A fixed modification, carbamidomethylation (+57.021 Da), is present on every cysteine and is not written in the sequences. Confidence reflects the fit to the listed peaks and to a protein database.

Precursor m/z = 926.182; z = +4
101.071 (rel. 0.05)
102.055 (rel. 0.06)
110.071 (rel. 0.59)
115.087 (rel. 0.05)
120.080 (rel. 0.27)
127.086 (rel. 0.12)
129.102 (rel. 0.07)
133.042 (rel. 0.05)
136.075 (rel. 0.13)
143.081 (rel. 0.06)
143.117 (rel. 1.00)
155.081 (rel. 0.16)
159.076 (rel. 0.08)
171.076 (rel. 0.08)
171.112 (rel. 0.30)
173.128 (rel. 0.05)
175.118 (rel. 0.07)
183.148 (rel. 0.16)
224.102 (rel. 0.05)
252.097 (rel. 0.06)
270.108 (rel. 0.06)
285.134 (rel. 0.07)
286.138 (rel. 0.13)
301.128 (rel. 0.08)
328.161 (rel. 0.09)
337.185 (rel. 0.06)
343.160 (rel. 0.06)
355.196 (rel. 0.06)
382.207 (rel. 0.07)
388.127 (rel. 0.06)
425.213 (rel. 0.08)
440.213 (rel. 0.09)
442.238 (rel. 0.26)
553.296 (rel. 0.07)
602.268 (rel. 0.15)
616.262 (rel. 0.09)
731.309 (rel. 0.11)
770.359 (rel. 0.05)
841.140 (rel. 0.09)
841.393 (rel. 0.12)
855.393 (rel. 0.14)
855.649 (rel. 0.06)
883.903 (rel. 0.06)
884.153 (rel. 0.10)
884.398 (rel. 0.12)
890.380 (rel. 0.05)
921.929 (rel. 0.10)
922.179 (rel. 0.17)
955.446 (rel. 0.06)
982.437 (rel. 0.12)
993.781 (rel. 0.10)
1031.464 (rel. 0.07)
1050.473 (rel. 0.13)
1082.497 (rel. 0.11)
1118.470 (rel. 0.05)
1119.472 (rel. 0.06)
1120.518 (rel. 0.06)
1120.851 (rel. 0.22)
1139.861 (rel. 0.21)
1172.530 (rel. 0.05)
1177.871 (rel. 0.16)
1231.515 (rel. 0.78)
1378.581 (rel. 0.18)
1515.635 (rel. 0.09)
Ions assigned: immonium E = 102.055, immonium H = 110.071, immonium F = 120.080, int(GP-CO) = 127.086, immonium C(cam) = 133.042, immonium Y = 136.075, int(P[Oxidation]G-CO) = 143.081, a2 = 143.117, int(GP) = 155.081, int(AS) = 159.076, int(P[Oxidation]G) = 171.076, b2 = 171.112, y1 = 175.118, int(DGP) = 270.108, int(HF) = 285.134, b3 = 286.138, int(YH) = 301.128, y3-NH3 = 328.161, b4 = 343.160, int(PIGN) = 382.207, int(P[Oxidation]GGC) = 388.127, y4-NH3 = 425.213, b5 = 440.213, y4 = 442.238, b6 = 553.296, y5 = 602.268, y11 2+ = 616.262, y6 = 731.309, y15 2+ = 890.380, prec-NH3 4+ = 921.929, prec-NH3 4+ isotope = 922.179, y17 2+ = 982.437, y29 3+ = 1031.464, y30 3+ = 1050.473, y19 2+ = 1082.497, y10 = 1118.470, y10 isotope = 1119.472, y32 3+ = 1120.518, y32 3+ isotope = 1120.851, y34 3+ = 1177.871, y11 = 1231.515, y12 = 1378.581, y13 = 1515.635
First choice: GIDGPIGNDGRDGASGVSLLATYHFP[Oxidation]GGCIECPP[Oxidation]GR (possible)

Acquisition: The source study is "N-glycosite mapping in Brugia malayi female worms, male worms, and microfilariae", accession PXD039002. Species sampled: Brugia malayi. Experimental condition: material: whole worms; time: adult male; treatment: PNGase F deglycosylation in 18O water; extract: total tryptic peptides (no enrichment). The proteins underwent trypsin digestion. Analysis was carried out on Q Exactive.